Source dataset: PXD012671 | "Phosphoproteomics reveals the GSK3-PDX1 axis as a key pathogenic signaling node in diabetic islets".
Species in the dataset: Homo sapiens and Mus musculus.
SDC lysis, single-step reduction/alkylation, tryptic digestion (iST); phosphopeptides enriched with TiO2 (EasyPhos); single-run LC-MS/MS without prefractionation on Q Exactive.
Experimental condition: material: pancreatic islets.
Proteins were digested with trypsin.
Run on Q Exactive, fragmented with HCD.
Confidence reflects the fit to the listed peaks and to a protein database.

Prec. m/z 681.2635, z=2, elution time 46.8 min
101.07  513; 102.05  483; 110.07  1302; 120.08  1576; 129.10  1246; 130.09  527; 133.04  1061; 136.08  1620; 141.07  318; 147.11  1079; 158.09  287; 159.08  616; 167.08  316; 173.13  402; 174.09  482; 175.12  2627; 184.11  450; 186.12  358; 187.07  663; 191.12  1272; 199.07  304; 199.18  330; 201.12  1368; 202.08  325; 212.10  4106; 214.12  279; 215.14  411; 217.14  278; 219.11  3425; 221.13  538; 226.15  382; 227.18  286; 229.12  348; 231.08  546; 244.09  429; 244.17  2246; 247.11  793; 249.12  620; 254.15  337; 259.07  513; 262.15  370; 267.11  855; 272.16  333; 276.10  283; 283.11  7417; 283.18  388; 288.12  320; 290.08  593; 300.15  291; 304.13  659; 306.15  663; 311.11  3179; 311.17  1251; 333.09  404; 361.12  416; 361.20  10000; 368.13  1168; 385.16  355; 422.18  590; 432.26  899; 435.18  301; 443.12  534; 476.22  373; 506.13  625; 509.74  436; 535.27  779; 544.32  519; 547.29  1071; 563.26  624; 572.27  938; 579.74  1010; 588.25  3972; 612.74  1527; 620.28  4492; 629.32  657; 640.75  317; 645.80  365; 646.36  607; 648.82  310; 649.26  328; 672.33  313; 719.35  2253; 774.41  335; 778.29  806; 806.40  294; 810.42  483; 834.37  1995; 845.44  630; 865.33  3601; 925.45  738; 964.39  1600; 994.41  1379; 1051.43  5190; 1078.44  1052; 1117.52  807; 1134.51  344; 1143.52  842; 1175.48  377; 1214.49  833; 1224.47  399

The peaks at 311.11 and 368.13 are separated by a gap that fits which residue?
The step is 57.02; glycine (G) has residue mass 57.02 and matches it.

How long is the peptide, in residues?
Residues: 11.

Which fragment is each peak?
133.04 (imm(C(cam))), 136.08 (imm(Y)), 158.09 (y1-NH3), 175.12 (y1), 247.11 (b2-CH4SO), 283.11 (a2), 304.13 (b3-CH4SO), 311.11 (b2), 333.09 (internal GC(cam)D), 361.20 (y2), 368.13 (b3), 476.22 (y3), 563.26 (y4), 620.28 (y5), 719.35 (y6), 834.37 (y7), 994.41 (y8), 1051.43 (y9), 1214.49 (y10)

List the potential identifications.
1. M(ox)YGC(cam)DVGSDWR (prob. 0.99)

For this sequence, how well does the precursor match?
The mass error is -3.8 ppm, as the calculated m/z is 681.2661.

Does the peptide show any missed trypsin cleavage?
The peptide contains none.

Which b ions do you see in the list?
b2 and b3.